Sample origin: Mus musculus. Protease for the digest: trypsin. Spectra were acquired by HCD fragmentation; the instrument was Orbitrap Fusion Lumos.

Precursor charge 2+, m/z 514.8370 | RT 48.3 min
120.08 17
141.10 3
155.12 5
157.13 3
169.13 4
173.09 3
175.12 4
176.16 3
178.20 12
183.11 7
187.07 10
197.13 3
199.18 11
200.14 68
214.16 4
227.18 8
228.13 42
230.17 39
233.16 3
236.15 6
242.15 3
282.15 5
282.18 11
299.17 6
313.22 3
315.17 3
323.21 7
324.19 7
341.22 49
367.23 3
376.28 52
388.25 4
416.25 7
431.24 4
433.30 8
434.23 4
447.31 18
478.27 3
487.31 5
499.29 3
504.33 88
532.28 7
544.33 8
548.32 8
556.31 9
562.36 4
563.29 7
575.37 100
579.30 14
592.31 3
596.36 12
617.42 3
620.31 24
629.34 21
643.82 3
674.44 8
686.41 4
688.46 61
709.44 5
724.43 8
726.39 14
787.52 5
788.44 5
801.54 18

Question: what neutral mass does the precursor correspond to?
1027.659 Da, found by subtracting 1.00728 from the m/z and multiplying the difference by 2.

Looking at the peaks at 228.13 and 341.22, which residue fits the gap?
The gap comes to 113.09. The residue that fits is leucine or isoleucine (L/I), residue mass 113.08.

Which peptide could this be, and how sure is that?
{"NLLLAGAK[TMT6plex]": "99%"}

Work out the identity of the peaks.
376.28 -> y(1) +K[TMT6plex], 447.31 -> y(2) +A, 504.33 -> y(3) +G, 575.37 -> y(4) +A, 688.46 -> y(5) +L, 801.54 -> y(6) +L, 228.13 -> b(2) +NL, 341.22 -> b(3) +L, 487.31 -> y(3)-NH3, 323.21 -> b(3)-H2O, 324.19 -> b(3)-NH3, 200.14 -> a(2), 313.22 -> a(3), 199.18 -> internal LL-CO, 227.18 -> internal LL, 242.15 -> internal LAG, 230.17 -> intact tag

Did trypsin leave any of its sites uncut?
No missed cleavages.

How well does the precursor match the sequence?
Error in ppm: +0.2 (calculated m/z 514.8369).

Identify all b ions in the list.
b2 and b3.

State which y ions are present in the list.
y1, y2, y3, y4, y5 and y6.